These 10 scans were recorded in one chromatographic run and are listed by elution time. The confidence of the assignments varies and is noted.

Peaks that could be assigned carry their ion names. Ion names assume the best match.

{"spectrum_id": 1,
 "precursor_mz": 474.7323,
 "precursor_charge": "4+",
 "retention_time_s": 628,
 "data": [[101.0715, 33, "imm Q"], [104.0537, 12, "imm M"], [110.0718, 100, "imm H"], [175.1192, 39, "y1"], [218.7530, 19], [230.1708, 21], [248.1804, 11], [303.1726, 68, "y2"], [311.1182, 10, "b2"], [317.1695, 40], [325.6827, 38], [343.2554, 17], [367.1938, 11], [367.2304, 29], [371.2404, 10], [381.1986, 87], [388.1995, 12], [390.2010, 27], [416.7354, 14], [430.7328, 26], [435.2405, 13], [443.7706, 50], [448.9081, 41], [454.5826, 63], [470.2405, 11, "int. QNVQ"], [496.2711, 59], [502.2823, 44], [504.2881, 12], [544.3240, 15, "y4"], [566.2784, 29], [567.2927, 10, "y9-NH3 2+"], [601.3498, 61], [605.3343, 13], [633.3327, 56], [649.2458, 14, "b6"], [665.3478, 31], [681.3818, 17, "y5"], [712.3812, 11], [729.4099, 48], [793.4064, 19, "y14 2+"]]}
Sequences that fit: {"[+42.0106]-MHHGSGPQNVQHQLQR": 0.90}
Intensity explained: 28%
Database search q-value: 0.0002
Measured neutral mass: 1894.900 Da

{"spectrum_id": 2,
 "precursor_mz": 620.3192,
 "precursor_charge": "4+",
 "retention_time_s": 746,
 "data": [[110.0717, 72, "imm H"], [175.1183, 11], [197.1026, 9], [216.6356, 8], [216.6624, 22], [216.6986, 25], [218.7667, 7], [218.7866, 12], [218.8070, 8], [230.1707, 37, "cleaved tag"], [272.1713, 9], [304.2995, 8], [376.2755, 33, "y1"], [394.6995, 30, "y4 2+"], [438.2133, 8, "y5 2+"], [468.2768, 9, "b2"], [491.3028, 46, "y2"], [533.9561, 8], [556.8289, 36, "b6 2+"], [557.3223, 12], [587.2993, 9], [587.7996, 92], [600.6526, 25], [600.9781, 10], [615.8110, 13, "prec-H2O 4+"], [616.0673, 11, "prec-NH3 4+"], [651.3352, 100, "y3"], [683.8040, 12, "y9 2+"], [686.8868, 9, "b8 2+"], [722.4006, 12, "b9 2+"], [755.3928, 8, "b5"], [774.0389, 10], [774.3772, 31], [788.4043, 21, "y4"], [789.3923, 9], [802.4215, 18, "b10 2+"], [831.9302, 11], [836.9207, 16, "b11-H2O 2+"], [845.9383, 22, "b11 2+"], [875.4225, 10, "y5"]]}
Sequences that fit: {"[+229.1629]-THTGEK[+229.1629]PYAC[+57.0215]SHC[+57.0215]DK[+229.1629]": 0.99}
Intensity explained: 61%
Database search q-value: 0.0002
Measured neutral mass: 2477.248 Da

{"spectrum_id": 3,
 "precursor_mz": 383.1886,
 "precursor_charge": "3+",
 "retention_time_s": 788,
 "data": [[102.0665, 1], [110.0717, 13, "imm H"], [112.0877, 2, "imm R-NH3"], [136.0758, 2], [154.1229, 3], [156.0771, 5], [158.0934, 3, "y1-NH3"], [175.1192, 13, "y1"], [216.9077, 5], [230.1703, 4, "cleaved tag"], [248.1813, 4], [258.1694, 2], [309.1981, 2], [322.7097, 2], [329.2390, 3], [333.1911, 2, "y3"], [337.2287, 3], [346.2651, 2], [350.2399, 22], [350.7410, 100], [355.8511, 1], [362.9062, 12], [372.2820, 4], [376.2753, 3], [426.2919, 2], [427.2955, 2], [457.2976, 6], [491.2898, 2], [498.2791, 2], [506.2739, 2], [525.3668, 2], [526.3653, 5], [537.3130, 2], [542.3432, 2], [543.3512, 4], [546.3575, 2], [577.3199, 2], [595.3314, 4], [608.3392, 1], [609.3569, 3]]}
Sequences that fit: {"[+229.1629]-DWM[+15.9949]HTGR": 0.80, "something unlisted": 0.20}
Measured neutral mass: 1146.544 Da

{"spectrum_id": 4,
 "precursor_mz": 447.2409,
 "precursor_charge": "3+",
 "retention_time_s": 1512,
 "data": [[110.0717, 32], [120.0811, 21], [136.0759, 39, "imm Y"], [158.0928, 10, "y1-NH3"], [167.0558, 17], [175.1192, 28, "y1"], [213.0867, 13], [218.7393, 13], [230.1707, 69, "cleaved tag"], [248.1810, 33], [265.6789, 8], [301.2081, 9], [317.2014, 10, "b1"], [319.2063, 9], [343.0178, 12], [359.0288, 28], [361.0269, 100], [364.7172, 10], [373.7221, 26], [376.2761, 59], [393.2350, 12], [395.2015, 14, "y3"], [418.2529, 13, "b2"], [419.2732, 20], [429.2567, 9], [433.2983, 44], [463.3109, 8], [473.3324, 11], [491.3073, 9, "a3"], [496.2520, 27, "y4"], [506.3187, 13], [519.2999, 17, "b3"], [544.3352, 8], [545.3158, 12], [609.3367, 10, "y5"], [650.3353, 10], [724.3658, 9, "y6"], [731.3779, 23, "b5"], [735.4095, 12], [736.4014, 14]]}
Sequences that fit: {"[+229.1629]-STTPDITGYR": 0.99}
Intensity explained: 33%
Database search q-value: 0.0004
Measured neutral mass: 1338.701 Da

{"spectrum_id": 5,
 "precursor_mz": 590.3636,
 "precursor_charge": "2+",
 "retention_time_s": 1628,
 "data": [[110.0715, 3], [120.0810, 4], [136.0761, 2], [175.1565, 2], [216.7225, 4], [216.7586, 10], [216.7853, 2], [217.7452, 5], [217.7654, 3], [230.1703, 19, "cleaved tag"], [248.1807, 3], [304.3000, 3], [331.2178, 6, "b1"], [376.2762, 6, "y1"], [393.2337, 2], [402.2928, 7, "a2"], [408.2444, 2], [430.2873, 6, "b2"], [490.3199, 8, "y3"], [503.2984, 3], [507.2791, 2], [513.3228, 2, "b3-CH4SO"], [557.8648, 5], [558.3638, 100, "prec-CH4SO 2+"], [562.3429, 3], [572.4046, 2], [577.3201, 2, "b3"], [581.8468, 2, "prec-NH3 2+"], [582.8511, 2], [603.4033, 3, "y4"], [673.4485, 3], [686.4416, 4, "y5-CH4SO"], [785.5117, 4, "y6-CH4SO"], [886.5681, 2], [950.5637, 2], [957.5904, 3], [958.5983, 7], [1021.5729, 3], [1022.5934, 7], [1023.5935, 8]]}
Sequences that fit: {"[+229.1629]-TVM[+15.9949]IGGK[+229.1629]": 0.99}
Intensity explained: 64%
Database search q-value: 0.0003
Measured neutral mass: 1178.713 Da

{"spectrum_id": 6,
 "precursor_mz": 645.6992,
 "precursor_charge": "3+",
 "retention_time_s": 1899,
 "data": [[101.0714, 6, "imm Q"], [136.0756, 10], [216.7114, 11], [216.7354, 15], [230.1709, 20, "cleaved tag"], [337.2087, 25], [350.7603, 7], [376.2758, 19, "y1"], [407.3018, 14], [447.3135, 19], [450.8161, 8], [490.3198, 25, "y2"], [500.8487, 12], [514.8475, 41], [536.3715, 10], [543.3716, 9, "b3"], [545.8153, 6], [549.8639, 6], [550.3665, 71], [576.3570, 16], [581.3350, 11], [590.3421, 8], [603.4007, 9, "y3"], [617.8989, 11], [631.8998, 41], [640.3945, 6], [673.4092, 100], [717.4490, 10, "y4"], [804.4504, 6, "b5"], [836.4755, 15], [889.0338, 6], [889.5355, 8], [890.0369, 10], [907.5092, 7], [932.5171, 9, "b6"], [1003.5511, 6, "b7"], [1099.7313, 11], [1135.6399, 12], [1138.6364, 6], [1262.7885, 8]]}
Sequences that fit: {"[+229.1629]-VTITC[+57.0215]QASQNINK[+229.1629]": 0.90}
Intensity explained: 18%
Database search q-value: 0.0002
Measured neutral mass: 1934.076 Da

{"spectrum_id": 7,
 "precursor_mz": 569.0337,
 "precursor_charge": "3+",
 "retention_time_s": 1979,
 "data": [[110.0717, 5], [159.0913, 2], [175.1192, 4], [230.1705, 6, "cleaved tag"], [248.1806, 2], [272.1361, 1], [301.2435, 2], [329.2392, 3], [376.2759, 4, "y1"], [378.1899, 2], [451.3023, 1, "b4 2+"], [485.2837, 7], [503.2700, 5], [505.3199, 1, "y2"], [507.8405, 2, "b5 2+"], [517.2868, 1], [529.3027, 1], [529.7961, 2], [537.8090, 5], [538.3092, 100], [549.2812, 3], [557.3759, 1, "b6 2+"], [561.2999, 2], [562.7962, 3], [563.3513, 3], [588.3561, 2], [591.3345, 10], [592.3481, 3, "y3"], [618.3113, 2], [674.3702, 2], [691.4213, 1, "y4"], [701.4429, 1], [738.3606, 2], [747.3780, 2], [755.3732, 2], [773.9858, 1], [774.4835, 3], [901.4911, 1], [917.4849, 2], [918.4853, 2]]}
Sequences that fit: {"[+229.1629]-K[+229.1629]LNSLVSEK[+229.1629]": 0.90}
Intensity explained: 10%
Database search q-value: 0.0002
Measured neutral mass: 1704.079 Da

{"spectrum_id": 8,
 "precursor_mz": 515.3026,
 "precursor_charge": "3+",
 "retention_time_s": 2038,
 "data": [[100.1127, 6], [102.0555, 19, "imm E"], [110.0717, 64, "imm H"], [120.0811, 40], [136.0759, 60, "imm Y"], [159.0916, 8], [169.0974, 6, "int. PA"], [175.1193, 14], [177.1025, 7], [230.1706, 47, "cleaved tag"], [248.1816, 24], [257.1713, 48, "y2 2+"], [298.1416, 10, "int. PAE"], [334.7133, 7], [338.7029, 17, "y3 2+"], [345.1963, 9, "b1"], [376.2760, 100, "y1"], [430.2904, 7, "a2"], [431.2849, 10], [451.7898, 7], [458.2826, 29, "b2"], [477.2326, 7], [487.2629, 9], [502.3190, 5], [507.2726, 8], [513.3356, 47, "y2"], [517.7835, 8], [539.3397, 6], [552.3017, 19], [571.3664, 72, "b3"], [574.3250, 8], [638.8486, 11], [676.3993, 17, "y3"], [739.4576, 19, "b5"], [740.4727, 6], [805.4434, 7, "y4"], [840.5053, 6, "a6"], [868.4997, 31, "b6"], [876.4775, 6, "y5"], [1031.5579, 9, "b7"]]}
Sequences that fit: {"[+229.1629]-DLLPAEYHK[+229.1629]": 0.99}
Intensity explained: 75%
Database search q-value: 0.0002
Measured neutral mass: 1542.886 Da

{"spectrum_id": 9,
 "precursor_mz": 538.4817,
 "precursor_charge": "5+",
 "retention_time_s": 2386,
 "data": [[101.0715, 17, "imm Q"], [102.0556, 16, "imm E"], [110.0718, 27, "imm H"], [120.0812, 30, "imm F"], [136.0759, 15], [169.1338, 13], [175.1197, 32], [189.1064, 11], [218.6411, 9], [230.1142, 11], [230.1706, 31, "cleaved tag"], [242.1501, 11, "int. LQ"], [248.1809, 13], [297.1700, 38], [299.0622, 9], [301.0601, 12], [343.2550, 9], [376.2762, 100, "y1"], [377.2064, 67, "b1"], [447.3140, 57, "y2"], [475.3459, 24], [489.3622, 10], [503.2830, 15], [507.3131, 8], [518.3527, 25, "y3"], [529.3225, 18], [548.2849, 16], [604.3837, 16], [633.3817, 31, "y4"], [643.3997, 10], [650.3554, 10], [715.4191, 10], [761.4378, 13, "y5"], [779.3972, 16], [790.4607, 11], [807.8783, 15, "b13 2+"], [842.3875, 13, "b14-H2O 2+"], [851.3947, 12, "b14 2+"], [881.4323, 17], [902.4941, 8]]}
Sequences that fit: {"[+229.1629]-M[+15.9949]PFPVNHGASSEDSLLQDAAK[+229.1629]": 0.90}
Intensity explained: 56%
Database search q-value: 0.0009
Measured neutral mass: 2687.372 Da

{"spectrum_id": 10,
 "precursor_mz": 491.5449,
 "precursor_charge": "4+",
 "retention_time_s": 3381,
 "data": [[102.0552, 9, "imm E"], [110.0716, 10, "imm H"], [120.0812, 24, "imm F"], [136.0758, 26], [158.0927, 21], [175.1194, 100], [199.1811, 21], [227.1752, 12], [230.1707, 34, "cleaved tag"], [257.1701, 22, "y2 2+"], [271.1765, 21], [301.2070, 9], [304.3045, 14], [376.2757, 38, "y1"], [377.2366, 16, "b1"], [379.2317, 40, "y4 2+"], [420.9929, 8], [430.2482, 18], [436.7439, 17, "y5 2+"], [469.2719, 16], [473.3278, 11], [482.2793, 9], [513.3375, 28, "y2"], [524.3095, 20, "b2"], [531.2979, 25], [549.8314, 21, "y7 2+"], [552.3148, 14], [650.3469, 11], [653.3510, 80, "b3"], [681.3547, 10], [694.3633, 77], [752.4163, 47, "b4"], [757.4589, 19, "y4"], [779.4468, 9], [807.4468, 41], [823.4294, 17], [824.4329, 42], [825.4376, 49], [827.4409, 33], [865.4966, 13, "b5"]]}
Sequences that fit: {"[+229.1629]-FFEVILIDPFHK[+229.1629]": 0.99}
Intensity explained: 42%
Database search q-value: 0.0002
Measured neutral mass: 1962.150 Da

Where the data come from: In terms of species, the sample is from Rattus norvegicus. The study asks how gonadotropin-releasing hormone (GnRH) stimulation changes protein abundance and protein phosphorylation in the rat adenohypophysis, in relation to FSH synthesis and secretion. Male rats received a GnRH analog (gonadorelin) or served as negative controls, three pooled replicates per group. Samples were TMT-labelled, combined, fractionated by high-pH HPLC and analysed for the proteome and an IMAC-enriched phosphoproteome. Experimental condition: material: adenohypophysis; multiplexed conditions: negative control and GnRH (gonadorelin) treated. Protein cleavage by trypsin. Acquisition details: instrument Q Exactive HF, fragmentation HCD.